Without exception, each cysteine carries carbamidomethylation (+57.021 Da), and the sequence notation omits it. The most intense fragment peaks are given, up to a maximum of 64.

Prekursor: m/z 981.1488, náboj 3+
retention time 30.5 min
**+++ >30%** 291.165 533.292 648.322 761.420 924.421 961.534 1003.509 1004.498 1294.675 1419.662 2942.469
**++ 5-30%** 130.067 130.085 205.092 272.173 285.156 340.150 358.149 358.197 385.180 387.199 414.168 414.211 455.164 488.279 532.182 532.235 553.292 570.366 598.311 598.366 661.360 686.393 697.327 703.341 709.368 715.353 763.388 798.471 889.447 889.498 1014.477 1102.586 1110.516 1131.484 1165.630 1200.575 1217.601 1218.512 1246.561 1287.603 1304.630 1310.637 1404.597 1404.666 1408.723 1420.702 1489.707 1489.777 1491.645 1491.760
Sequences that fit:
#1 IKQSLEVYGFELDDSDVNQIDELGSK - 99%
PTMs: none
Elemental formula: C128H201N31O48
Error: +0.2 ppm
Explained intensity: 43%
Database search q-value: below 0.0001
Measured neutral mass: 2940.425 Da
Order taken from the database: I1-L5, E6-V7, G9-F10, L12-D13, Q19-I20, E22-L23, G24-K26
Fragment annotation:
m/z 130.09: y1-17
m/z 291.17: y3
m/z 533.29: y5
m/z 570.37: b5
m/z 648.32: y6
m/z 798.47: b7
m/z 889.45: y8
m/z 961.53: b8
m/z 1003.51: y9
m/z 1102.59: y10
m/z 1165.63: b10
m/z 1200.58: y11-17
m/z 1217.60: y11
m/z 1287.60: y12-17
m/z 1294.68: b11
m/z 1304.63: y12
m/z 1419.66: y13

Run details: Experimental condition: organism: Schwanniomyces etchellsii; strain: CECT 11406; material: yeast cells. Proteins were subjected to digestion with trypsin. The spectra were recorded on TripleTOF 6600+.